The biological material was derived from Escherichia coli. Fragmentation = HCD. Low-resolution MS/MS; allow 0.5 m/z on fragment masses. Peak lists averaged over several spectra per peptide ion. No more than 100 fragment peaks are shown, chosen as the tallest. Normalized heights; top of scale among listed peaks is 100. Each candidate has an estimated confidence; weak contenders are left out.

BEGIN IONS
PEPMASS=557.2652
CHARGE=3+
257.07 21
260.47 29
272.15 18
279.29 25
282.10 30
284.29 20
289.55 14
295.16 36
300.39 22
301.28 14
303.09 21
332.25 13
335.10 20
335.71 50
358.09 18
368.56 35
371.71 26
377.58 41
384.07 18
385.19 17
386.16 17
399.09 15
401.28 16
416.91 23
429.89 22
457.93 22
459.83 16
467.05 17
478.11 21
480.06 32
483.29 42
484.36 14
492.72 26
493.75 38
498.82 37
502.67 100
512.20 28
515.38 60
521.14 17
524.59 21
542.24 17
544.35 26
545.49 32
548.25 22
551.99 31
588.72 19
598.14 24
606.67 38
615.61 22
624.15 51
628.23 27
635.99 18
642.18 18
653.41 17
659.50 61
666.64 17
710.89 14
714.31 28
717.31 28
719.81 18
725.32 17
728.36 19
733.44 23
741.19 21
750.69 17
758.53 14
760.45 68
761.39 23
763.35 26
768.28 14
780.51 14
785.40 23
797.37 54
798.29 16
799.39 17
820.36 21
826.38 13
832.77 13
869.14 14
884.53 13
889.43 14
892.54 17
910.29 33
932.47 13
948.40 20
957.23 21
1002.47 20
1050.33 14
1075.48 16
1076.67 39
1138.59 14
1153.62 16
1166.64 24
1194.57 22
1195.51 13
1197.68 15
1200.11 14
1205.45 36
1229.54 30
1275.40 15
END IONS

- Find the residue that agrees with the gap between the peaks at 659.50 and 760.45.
  The two peaks differ by 100.95; this matches threonine (T), residue mass 101.05.

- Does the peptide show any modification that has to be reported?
  The answer is yes: oxidation on M1 and oxidation on M5.

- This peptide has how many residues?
  Its length is 14 residues.

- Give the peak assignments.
  y7+ (760.45), y6+ (659.50), b6+ (797.37), y11++ (624.15), b2+ (295.16), b7+ (910.29), y5+ (545.49), y7+ M+1 (761.39), y9+ (1002.47), b4+ (521.14), b6+ M+1 (798.29)

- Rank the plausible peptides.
  1. M(+15.99)FEPM(+15.99)ELTNDAVIK	99%

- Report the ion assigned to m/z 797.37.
  The signal at m/z 797.37 is annotated b6+: the first 6 residues (MFEPME), charge 1+.

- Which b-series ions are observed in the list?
  b2, b4, b6 and b7.